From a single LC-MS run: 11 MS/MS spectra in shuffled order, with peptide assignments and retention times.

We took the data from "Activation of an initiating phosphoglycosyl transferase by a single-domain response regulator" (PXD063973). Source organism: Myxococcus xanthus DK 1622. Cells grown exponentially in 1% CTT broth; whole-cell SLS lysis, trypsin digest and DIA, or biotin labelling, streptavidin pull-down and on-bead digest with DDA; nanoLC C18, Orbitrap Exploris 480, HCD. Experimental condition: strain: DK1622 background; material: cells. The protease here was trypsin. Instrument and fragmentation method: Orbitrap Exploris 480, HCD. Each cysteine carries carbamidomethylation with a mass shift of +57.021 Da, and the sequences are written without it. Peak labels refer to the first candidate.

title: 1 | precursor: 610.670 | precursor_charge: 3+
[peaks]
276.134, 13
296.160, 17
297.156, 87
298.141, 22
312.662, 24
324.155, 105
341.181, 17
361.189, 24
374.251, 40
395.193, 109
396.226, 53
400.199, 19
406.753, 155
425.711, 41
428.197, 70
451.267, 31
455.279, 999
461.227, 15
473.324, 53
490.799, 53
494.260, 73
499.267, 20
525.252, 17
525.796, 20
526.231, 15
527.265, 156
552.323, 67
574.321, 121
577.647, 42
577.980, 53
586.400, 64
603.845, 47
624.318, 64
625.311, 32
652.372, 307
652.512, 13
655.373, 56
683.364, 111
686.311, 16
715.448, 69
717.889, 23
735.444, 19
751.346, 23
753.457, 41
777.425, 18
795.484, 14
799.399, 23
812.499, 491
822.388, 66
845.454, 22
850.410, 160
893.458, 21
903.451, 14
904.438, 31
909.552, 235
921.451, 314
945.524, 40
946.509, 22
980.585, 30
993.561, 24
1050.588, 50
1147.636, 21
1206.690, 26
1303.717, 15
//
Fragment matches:
455.279,y8++
812.499,y7+
921.451,b9+
652.372,y12++
909.552,y8+
850.410,b8+
527.265,b5+
406.753,y7++
395.193,int PPEA
324.155,int PPE
297.156,int PAQ
428.197,int PAQM
715.448,y6+
624.318,b6+
586.400,y5+
490.799,y9++
577.980,y16+++ isotope
396.226,b4+
473.324,y4+
603.845,y11++
577.647,y16+++
374.251,y3+
980.585,y9+
1206.690,y11+
717.889,y13++
298.141,int PEA
893.458,a9+
499.267,a5+
525.252,int PAQMP
Match: VPAQMPPEAPPELVAKR (0.95)
RT: 22.7 min

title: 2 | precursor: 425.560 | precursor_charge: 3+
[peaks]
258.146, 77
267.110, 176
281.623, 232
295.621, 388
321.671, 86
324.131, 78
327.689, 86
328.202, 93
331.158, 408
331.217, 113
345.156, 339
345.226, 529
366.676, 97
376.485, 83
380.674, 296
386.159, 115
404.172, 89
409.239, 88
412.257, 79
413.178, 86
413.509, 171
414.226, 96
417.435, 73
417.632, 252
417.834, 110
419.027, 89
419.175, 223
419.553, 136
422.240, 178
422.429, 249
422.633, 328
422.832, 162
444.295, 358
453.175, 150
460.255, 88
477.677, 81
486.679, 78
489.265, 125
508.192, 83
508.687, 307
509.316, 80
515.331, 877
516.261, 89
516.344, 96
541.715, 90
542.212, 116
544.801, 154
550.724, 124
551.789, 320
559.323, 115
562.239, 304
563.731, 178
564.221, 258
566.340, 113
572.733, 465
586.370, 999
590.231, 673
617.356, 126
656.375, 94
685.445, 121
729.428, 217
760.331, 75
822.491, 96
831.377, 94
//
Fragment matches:
586.370,y6+
515.331,y5+
590.231,b5+
345.226,y3+
295.621,b5++
444.295,y4+
345.156,b6++
562.239,a5+
380.674,b7++
267.110,int EH
544.801,y10++
453.175,b4+
419.553,parent-H2O+++
685.445,y7+
386.159,int HEH-H2O
822.491,y8+
831.377,b8+
328.202,y3-NH3+
404.172,int HEH
324.131,b3+
760.331,b7+
Match: GEHEHVAAVVAR (0.99)
RT: 8.6 min

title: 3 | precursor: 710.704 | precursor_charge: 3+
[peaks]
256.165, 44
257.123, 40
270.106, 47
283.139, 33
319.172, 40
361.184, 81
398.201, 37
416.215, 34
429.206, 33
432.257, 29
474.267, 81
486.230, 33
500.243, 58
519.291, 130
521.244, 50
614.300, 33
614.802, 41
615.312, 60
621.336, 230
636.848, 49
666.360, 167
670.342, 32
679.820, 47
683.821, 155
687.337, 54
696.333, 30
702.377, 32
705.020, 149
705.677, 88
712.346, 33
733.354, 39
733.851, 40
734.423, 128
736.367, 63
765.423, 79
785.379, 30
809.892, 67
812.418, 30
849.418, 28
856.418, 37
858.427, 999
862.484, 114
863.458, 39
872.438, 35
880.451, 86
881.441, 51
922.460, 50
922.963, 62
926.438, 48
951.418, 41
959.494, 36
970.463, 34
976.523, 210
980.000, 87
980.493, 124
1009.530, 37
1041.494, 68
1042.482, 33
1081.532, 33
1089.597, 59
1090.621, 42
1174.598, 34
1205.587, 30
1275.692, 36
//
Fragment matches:
621.336,y5+
976.523,y8+
705.020,parent-NH3+++
734.423,y6+
862.484,y7+
474.267,y4+
361.184,y3+
1041.494,b11+
1089.597,y9+
500.243,b5+
257.123,int QAG
856.418,b9+
959.494,y8-NH3+
970.463,b10+
429.206,b4+
283.139,b3-H2O+
670.342,b7+
785.379,b8+
Match: ATQQAGLDANALNQLFLDAR (0.99)
RT: 36.2 min

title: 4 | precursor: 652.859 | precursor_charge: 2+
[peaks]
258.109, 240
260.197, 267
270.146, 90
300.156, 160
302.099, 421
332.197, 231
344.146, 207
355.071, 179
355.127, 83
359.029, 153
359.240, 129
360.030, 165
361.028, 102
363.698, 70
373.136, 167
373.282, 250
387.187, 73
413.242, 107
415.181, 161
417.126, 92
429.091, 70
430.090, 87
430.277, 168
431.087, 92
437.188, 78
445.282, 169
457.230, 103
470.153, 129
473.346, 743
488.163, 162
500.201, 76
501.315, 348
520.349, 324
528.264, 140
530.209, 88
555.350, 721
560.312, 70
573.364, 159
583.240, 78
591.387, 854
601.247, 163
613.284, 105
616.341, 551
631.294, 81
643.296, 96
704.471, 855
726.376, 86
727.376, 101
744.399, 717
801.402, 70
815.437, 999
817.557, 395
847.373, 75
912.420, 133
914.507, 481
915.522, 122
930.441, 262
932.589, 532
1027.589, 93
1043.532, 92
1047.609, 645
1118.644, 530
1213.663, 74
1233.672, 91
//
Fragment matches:
704.471,y6+
591.387,y5+
1047.609,y9+
932.589,y8+
1118.644,y10+
302.099,int DAD
817.557,y7+
520.349,y4+
260.197,y2+
373.282,y3+
258.109,b3+
332.197,int IAF
344.146,int DDL
445.282,int LIAF
373.136,b4+
601.247,b6+
488.163,b5+
415.181,int ADDL
470.153,b5-H2O+
413.242,int DLIA
457.230,int DDLI
417.126,int DADD
1233.672,y11+
355.127,b4-H2O+
583.240,b6-H2O+
Match: ADADDLIAFLLK (0.99)
RT: 43.0 min

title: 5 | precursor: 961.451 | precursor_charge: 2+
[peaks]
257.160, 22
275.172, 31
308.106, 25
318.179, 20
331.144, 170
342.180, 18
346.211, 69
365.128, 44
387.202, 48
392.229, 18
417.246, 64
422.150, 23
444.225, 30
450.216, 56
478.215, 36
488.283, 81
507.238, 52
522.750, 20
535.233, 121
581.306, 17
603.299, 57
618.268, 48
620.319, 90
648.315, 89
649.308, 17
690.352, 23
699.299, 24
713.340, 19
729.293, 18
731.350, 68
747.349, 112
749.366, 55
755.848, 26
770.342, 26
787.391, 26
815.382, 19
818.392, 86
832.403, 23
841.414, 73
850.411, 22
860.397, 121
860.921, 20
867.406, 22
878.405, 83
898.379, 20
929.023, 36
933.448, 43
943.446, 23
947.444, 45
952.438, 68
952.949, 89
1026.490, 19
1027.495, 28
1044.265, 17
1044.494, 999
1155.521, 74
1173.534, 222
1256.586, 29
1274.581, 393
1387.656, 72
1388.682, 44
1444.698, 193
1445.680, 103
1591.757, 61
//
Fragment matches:
1044.494,y11+
1274.581,y13+
1173.534,y12+
1444.698,y15+
331.144,b3+
535.233,b5+
860.397,b8-H2O+
620.319,a6+
952.949,parent-NH3++
648.315,b6+
818.392,y9+
878.405,b8+
488.283,y5+
1155.521,y12-H2O+
1387.656,y14+
346.211,y3+
952.438,parent-H2O++
731.350,b7-H2O+
417.246,y4+
1591.757,y16+
603.299,y6+
450.216,a4+
749.366,b7+
507.238,a5+
947.444,y10+
365.128,int GCF
478.215,b4+
275.172,y2+
1256.586,y13-H2O+
308.106,int CF
690.352,y7+
422.150,int GCFG
867.406,y17-H2O++
257.160,y2-H2O+
850.411,a8+
318.179,int FGL
522.750,y11++
1026.490,y11-H2O+
Match: LGCFGLTEPEAGSDAAAQK (0.99)
RT: 23.7 min

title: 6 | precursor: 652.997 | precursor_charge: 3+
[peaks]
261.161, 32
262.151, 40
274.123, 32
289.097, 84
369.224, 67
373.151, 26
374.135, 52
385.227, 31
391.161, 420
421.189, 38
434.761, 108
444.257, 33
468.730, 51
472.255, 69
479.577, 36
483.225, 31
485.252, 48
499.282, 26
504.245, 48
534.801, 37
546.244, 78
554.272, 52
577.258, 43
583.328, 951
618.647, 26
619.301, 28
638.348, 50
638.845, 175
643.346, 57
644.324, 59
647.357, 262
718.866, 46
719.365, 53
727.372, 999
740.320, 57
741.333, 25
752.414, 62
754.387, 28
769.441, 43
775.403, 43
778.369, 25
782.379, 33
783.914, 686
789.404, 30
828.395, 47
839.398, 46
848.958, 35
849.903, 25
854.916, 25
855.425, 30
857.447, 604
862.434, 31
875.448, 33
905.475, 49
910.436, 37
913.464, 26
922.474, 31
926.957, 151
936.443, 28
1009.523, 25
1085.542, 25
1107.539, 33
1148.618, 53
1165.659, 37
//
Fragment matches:
727.372,y12++
583.328,y10++
783.914,y13++
857.447,y14++
391.161,b3+
647.357,y11++
638.845,y11-NH3++
434.761,y7++
289.097,int CQ
369.224,y3+
752.414,y6-NH3+
719.365,y12-NH3++ isotope
1148.618,y10-NH3+
374.135,b3-NH3+
638.348,y11-H2O++
504.245,b4+
718.866,y12-NH3++
769.441,y6+
775.403,y13-NH3++
421.189,int FLC
534.801,y9++
261.161,int FL
274.123,int LC
385.227,y6++
373.151,b3-H2O+
913.464,y15-NH3++
499.282,y8++
Match: NEFLCQPAEVPFRPPR (0.99)
RT: 26.7 min

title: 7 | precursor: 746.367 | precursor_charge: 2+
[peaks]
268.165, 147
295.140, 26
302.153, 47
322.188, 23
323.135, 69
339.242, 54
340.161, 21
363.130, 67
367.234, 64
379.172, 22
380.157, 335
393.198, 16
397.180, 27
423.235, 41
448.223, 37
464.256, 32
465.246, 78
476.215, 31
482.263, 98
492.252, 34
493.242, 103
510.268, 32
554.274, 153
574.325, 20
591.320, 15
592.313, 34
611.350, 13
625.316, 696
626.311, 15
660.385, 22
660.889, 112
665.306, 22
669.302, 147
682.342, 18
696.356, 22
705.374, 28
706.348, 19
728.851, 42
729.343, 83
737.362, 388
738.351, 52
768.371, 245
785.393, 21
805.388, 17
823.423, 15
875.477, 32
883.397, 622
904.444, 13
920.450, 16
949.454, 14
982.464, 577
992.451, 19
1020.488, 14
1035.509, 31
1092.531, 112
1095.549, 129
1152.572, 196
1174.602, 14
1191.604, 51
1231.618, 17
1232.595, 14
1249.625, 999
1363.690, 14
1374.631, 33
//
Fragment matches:
1249.625,y11+
625.316,y11++
883.397,y7+
982.464,y8+
737.362,parent-H2O++
380.157,b4-NH3+
768.371,y6+
1152.572,y10+
554.274,y4+
268.165,int PGL
669.302,y5+
1095.549,y9+
493.242,b5-NH3+
482.263,int PGLVD
323.135,b3-NH3+
367.234,int PGLV
423.235,y3+
492.252,b5-H2O+
592.313,b6-NH3+
510.268,b5+
397.180,b4+
322.188,y2+
379.172,b4-H2O+
340.161,b3+
706.348,b7-H2O+
682.342,y12++
1231.618,y11-H2O+
920.450,b9-H2O+
823.423,b8+
591.320,b6-H2O+
1232.595,y11-NH3+
Match: QNPGLVDVDMTFR (0.99)
Likely co-fragmented peptide: MAVVGCGLMGSALAR, charge 2, m/z 746.88; its peaks: b3+ 302.153, y7+ 705.374, y9+ 875.477, y10+ 1035.509, y11+ 1092.531, y12+ 1191.604
RT: 28.9 min

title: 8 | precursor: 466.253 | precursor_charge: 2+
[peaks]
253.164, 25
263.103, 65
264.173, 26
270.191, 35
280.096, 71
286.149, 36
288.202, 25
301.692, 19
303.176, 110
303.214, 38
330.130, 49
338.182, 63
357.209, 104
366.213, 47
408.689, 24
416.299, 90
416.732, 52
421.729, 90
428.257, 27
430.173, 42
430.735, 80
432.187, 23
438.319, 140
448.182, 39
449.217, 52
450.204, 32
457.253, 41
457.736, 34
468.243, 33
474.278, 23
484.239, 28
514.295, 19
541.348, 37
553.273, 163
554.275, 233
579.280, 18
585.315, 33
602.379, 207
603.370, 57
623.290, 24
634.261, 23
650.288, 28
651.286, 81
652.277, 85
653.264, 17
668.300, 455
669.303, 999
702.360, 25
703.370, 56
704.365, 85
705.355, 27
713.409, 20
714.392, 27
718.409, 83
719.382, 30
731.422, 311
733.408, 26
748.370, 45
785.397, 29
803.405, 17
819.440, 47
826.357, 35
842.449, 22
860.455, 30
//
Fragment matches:
731.422,y5+
602.379,y4+
357.209,y5-H2O++
416.299,y3+
421.729,y6-H2O++
430.735,y6++
330.130,b3+
366.213,y5++
457.253,parent-H2O++
303.214,y2+
457.736,parent-NH3++
585.315,int EWLR
785.397,b6+
714.392,y5-NH3+
842.449,y6-H2O+
713.409,y5-H2O+
301.692,y4++
Match: AEEWLRK (0.99)
RT: 13.8 min

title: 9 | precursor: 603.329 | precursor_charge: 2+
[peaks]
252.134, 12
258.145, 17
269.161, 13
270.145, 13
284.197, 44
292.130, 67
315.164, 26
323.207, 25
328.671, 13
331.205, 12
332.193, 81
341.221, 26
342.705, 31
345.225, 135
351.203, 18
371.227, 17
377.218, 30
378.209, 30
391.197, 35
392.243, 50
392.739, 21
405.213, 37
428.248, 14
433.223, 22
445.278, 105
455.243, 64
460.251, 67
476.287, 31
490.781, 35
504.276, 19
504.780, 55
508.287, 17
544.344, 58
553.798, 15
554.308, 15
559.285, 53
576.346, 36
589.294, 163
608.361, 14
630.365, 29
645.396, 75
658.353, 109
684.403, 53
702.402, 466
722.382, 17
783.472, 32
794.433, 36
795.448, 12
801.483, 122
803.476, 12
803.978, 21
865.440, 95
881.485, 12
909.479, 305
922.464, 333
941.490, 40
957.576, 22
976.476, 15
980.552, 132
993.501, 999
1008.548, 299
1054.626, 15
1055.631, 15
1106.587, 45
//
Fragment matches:
993.501,y9+
922.464,y8+
589.294,y5+
345.225,y3+
865.440,y7+
460.251,y4+
292.130,int AGY
1106.587,y10+
284.197,b3+
405.213,int IAGY
476.287,a5+
341.221,b4+
323.207,b4-H2O+
433.223,y7++
504.276,b5+
553.798,y10++
976.476,y9-NH3+
Match: VIAGYLEDLGR (0.99)
Likely co-fragmented peptide: DSSLRVPPGVVGTVINAK, charge 3, m/z 603.68; its peaks: y3+ 332.193, y4+ 445.278, y5+ 544.344, b5+ 559.285, y6+ 645.396, b6+ 658.353, y8+ 801.483, b9+ 909.479, y10+ 957.576, b10+ 1008.548, y11+ 1054.626
RT: 27.7 min

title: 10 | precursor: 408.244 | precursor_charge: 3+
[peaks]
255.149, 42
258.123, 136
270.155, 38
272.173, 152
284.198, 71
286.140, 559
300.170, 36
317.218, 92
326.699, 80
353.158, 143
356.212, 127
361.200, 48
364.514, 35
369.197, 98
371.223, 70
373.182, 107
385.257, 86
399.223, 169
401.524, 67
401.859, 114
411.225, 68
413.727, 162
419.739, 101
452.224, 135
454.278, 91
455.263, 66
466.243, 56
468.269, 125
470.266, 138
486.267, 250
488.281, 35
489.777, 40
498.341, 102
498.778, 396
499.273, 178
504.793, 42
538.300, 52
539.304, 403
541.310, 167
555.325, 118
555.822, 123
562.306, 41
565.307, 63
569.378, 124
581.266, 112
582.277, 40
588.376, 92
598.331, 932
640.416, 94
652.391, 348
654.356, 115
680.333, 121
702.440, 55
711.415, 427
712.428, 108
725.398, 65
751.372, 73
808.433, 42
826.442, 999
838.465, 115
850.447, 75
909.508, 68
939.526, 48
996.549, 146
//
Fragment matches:
826.442,y8+
598.331,y6+
286.140,int GLD
711.415,y7+
498.778,y10++
399.223,int LGLD
541.310,y5+
413.727,y8++
996.549,y10+
353.158,int GSHA
470.266,y9++
356.212,y7++
555.822,y11++ isotope
555.325,y11++
317.218,y3+
454.278,y4+
284.198,b3+
939.526,y9+
808.433,y8-H2O+
489.777,y10-H2O++
Match: ILGLDLGSHAVK (0.99)
Likely co-fragmented peptide: VDVAWLAVHGR, charge 3, m/z 408.23; its peaks: y3+ 369.197, y4+ 468.269, y5+ 539.304, y6+ 652.391, y7+ 838.465, y8+ 909.508
RT: 25.2 min

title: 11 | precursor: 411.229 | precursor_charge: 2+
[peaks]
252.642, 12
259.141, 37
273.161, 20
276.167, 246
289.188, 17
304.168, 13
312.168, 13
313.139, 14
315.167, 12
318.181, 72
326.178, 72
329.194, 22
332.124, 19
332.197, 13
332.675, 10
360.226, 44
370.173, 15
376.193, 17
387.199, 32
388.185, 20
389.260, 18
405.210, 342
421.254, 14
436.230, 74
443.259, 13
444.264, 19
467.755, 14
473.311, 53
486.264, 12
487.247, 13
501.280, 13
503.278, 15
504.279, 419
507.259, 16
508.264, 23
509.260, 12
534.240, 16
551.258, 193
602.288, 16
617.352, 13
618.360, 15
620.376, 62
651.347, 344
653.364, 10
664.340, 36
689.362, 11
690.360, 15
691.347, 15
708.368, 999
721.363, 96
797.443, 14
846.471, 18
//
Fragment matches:
708.368,y6+
504.279,y4+
651.347,y5+
405.210,y3+
276.167,y2+
326.178,y5++
318.181,b3+
259.141,y2-NH3+
387.199,y3-H2O+
388.185,y3-NH3+
690.360,y6-H2O+
691.347,y6-NH3+
487.247,y4-NH3+
304.168,int GFV
486.264,y4-H2O+
252.642,y4++
Match: LGFVETR (0.99)
Likely co-fragmented peptide: DSFLAAAK, charge 2, m/z 411.72; its peaks: y3+ 289.188, y4+ 360.226, y5+ 473.311, y6+ 620.376
RT: 18.8 min